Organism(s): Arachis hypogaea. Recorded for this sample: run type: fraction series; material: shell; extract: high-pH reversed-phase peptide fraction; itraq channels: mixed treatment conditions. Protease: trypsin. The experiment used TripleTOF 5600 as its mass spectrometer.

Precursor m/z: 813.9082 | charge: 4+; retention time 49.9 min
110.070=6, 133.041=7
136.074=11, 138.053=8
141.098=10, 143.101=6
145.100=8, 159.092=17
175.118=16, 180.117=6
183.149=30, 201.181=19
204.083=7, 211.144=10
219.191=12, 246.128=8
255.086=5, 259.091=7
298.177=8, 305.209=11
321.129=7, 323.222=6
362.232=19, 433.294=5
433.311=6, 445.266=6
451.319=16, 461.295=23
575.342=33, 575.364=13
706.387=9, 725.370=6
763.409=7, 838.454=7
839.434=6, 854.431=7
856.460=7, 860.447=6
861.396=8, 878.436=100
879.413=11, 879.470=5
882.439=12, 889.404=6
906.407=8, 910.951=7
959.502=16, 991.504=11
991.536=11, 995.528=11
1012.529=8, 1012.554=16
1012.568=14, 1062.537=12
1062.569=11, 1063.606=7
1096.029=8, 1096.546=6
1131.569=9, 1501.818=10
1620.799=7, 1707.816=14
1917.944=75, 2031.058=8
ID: (+304.21)-GVNMGDLAC(+57.02)LPISSGWYDLPVEENRR
Estimated probability: 99%
Could also be: -
Mods: an iTRAQ 8-plex tag on the N-terminus and carbamidomethylation on C9; Elemental formula: C134[13C]7H222N39[15N]O44S2; Precursor mass error: +0.8 ppm; Cleavages seen: 16 of 25; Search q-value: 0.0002; Source protein: Amine oxidase (Ahy_B08g090339, A0A444Y056); Protein positions: 204-229; Precursor neutral mass: 3251.604 Da
Ion assignments: 136.074: Imm-Y | 159.092: Imm-W | 175.118: y(1) | 183.149: int(LP-CO) | 211.144: int(LP) | 259.091: int(EE) | 298.177: int(PIS) | 362.232: b(1) | 433.311: a(2) | 445.266: y(3) | 461.295: b(2) | 575.342: b(3) | 706.387: b(4) | 763.409: b(5) | 861.396: b(6)-NH3 | 878.436: b(6) | 882.439: y(7)-NH3 | 910.951: y(15)(2+) | 991.504: b(7) | 995.528: y(8)-NH3 | 1012.554: y(8) | 1062.569: b(8) | 1096.029: y(18)(2+) | 1131.569: y(19)(2+) | 1620.799: y(13) | 1707.816: y(14) | 1917.944: y(16) | 2031.058: y(17)